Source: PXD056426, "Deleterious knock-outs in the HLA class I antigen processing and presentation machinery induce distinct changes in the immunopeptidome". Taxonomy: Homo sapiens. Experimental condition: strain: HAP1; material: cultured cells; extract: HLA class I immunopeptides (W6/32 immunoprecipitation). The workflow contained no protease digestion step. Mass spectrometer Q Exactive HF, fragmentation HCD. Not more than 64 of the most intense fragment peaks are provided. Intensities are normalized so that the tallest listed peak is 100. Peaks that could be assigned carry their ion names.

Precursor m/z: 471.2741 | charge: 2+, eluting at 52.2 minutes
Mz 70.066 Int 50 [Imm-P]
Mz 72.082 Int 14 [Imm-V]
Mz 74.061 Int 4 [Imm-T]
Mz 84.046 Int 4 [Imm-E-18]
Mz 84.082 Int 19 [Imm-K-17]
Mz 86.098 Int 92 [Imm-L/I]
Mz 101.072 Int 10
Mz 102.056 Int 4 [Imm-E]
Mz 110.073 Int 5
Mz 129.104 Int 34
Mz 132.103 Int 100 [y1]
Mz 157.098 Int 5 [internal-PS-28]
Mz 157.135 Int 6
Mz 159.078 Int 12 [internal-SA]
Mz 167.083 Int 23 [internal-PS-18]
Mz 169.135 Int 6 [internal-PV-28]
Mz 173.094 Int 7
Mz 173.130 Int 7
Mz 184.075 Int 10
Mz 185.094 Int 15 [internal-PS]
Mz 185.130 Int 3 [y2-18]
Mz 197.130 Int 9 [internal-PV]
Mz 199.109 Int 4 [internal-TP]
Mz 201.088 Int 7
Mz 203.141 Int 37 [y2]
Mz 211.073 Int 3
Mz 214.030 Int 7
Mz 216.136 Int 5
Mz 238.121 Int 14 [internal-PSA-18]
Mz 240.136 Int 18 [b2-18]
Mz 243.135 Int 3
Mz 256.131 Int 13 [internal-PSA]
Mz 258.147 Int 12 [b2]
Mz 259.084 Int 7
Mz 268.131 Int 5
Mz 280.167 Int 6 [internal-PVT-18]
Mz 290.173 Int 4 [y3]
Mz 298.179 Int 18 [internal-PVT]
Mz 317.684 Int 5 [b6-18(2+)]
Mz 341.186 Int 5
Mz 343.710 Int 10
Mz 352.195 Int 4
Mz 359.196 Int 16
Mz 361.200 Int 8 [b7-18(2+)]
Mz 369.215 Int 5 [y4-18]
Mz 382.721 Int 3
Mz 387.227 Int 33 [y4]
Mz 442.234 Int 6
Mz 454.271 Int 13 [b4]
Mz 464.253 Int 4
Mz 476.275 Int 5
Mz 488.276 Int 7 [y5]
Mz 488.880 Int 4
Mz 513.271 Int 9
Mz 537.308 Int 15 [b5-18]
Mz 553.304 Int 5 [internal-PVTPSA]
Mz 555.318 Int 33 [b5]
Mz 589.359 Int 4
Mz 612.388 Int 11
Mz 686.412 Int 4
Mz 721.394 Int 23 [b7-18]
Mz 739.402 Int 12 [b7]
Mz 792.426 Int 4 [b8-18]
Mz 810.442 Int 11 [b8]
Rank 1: KEPVTPSAL
ID confidence: near certain
Modifications: none | Formula: C42H72N10O14 | Precursor mass error: +11.4 ppm | Bond coverage: 6 of 8 | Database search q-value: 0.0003 | Source protein: Aurora kinase B (AURKB, Q96GD4) | Location: 31-39 | Organism: Homo sapiens | Precursor neutral mass: 940.534 Da | Order taken from the database: K1-E2, P3-V4